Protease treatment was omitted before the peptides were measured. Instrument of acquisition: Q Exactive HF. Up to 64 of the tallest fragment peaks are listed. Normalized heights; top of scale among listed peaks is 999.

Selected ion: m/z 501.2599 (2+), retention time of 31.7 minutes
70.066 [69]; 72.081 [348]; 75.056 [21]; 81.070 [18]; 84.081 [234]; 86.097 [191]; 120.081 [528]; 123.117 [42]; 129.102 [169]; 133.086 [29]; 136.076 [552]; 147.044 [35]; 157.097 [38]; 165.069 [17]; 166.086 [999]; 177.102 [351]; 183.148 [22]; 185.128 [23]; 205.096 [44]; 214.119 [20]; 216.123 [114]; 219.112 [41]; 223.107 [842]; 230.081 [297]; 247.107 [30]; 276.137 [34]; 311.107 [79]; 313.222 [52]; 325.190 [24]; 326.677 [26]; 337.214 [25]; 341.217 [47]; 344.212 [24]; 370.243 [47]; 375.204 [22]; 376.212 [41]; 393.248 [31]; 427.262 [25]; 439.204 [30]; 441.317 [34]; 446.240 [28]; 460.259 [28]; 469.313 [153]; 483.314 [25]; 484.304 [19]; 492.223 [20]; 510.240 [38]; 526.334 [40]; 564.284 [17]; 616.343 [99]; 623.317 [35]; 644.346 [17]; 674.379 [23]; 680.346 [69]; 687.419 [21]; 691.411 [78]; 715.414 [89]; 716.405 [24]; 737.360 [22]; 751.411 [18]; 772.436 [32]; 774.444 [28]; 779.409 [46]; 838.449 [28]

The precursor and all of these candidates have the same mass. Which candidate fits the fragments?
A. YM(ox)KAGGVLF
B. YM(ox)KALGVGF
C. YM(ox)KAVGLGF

Answer: B
Counting the matched b and y ions gives 6 for A, 10 for B and 8 for C.

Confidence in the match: very strong, 99%
Peak annotations:
* 166.086 = y_1
* 223.107 = y_2
* 691.411 = y_7
* 838.449 = y_8
* 311.107 = b_2
* 439.204 = b_3
* 510.240 = b_4
* 623.317 = b_5
* 680.346 = b_6
* 779.409 = b_7
* 205.096 = y_2-18
* 674.379 = y_7-17
* 774.444 = y_8-64
* 375.204 = b_3-64
* 446.240 = b_4-64
* 492.223 = b_4-18
* 247.107 = b_4-17^2+
* 616.343 = b_6-64
* 715.414 = b_7-64
* 772.436 = b_8-64
* 751.411 = a_7
* 129.102 = internal-GV-28
* 157.097 = internal-GV
* 185.128 = internal-AL
* 214.119 = internal-GVG
* 276.137 = internal-M(ox)K
* 313.222 = internal-KAL
* 341.217 = internal-ALGV
* 370.243 = internal-KALG
* 460.259 = internal-M(ox)KAL
* 72.081 = imm(V)
* 84.081 = imm(K-17)
* 86.097 = imm(L/I)
* 120.081 = imm(F)
* 136.076 = imm(Y)